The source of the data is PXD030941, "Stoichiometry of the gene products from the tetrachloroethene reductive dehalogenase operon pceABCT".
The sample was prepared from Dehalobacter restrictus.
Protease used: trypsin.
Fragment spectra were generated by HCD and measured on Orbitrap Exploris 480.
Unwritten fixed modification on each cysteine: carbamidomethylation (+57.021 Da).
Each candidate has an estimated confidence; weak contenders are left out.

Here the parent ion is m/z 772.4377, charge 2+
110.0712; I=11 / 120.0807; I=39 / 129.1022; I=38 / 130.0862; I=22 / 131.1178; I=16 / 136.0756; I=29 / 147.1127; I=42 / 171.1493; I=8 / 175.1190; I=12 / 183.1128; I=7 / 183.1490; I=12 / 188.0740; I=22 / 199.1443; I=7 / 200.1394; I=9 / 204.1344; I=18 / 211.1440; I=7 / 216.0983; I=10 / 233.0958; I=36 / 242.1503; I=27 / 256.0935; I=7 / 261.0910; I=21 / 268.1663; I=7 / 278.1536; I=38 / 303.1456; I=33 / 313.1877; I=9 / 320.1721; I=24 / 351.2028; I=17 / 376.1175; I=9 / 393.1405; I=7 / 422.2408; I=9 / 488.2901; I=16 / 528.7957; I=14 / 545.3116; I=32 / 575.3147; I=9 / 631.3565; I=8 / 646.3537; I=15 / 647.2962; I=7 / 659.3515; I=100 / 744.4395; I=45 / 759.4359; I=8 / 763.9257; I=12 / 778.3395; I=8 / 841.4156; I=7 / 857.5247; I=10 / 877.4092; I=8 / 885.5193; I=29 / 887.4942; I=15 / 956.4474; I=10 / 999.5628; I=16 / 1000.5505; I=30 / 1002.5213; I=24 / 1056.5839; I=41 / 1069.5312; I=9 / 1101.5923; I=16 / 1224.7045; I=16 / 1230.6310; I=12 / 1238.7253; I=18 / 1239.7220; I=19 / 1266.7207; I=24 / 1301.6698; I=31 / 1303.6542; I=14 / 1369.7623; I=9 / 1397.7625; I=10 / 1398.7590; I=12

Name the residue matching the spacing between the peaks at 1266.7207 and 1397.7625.
With a residue mass of 131.0405, methionine (M) matches the gap of 131.0418.

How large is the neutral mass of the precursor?
The calculation (m/z − 1.00728) × 2 returns 1542.861 Da.

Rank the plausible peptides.
YRPLEIINGPLMK (99%)

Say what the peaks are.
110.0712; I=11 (?) / 120.0807; I=39 (?) / 129.1022; I=38 (y1-H2O) / 130.0862; I=22 (y1-NH3) / 131.1178; I=16 (?) / 136.0756; I=29 (immonium Y) / 147.1127; I=42 (y1) / 171.1493; I=8 (?) / 175.1190; I=12 (?) / 183.1128; I=7 (?) / 183.1490; I=12 (int. PL-CO) / 188.0740; I=22 (?) / 199.1443; I=7 (?) / 200.1394; I=9 (?) / 204.1344; I=18 (?) / 211.1440; I=7 (int. PL) / 216.0983; I=10 (?) / 233.0958; I=36 (?) / 242.1503; I=27 (?) / 256.0935; I=7 (?) / 261.0910; I=21 (?) / 268.1663; I=7 (int. GPL) / 278.1536; I=38 (y2) / 303.1456; I=33 (b2-NH3) / 313.1877; I=9 (?) / 320.1721; I=24 (b2) / 351.2028; I=17 (?) / 376.1175; I=9 (?) / 393.1405; I=7 (?) / 422.2408; I=9 (?) / 488.2901; I=16 (y4) / 528.7957; I=14 (b9++) / 545.3116; I=32 (y5) / 575.3147; I=9 (?) / 631.3565; I=8 (a5) / 646.3537; I=15 (?) / 647.2962; I=7 (?) / 659.3515; I=100 (b5) / 744.4395; I=45 (?) / 759.4359; I=8 (?) / 763.9257; I=12 (precursor-NH3++) / 778.3395; I=8 (?) / 841.4156; I=7 (?) / 857.5247; I=10 (a7) / 877.4092; I=8 (?) / 885.5193; I=29 (b7) / 887.4942; I=15 (?) / 956.4474; I=10 (?) / 999.5628; I=16 (b8) / 1000.5505; I=30 (?) / 1002.5213; I=24 (?) / 1056.5839; I=41 (b9) / 1069.5312; I=9 (?) / 1101.5923; I=16 (?) / 1224.7045; I=16 (y11) / 1230.6310; I=12 (?) / 1238.7253; I=18 (a11) / 1239.7220; I=19 (a11 M+1) / 1266.7207; I=24 (b11) / 1301.6698; I=31 (?) / 1303.6542; I=14 (?) / 1369.7623; I=9 (a12) / 1397.7625; I=10 (b12) / 1398.7590; I=12 (b12 M+1)
Looks chimeric with: LQAEVDQLAGELTR [z=2] - y1 175.12, b2 242.15, b3 313.19, y5 575.31, y6 646.35, y7 759.44, y8 887.49, y9 1002.52, y10 1101.59, y11 1230.63, y12 1301.67